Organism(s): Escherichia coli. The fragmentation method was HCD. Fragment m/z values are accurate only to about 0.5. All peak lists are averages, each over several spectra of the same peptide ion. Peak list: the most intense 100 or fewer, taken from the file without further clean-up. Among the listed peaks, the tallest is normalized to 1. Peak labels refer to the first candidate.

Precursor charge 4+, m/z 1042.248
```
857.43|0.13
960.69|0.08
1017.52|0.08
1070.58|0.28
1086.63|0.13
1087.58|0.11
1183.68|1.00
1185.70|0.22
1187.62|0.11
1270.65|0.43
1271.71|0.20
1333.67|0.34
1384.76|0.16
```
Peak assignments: 857.43 y7, 1086.63 y10, 1183.68 y11, 1270.65 y12, 1017.52 b9, 1333.67 b12, 1187.62 b11-H2O, 1087.58 y10 isotope, 1271.71 y12 isotope
Peptide candidates:
1) YVIGHLC(cam)SSSTQPASDIYEDEGILM(ox)ISPGATNPELTQR - 60%